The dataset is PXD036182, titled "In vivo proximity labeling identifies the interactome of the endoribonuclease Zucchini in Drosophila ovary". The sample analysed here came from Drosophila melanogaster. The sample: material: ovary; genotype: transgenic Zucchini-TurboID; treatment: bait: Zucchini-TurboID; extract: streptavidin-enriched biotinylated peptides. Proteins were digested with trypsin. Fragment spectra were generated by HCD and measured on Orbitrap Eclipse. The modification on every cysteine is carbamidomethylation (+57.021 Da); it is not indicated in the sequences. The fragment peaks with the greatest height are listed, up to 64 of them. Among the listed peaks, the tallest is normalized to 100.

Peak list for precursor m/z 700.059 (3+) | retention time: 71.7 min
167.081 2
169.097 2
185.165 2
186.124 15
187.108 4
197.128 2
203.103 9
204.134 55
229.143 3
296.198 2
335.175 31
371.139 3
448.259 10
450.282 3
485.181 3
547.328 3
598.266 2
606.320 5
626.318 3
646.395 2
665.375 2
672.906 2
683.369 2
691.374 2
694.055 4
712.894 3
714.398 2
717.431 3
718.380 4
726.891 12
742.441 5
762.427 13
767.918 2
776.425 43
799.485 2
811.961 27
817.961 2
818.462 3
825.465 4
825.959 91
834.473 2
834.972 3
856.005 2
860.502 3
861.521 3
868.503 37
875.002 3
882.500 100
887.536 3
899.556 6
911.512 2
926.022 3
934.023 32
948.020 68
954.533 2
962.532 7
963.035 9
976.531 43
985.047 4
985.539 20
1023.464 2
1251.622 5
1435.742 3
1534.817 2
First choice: [Gln->pyro-Glu]-QMQNIRTSLRGLAVVLMGK (prob. 99%)
Modified residues: cyclisation to pyroglutamate on the N-terminus
Theoretical neutral mass: 2097.1551 Da
Bonds covered: 12 of 18
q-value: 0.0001
Neutral mass: 2097.155 Da
Order taken from the database: Q1-Q3, T7-R10, G11-L12
Peak assignments:
204.134: y2
335.175: y3
448.259: y4
547.328: y5
646.395: y6
717.431: y7
887.536: y9
672.906: y13++
371.139: b3
485.181: b4
598.266: b5
606.320: b10++
691.374: b12++
726.891: b13++
776.425: b14++
825.959: b15++
882.500: b16++
948.020: b17++
976.531: b18++
186.124: y2-H2O
187.108: y2-NH3
742.441: y14-NH3++
856.005: y16-NH3++
1251.622: b11-NH3
626.318: b11-NH3++
1435.742: b13-NH3
718.380: b13-NH3++
1534.817: b14-NH3
767.918: b14-NH3++
694.055: p-H2O+++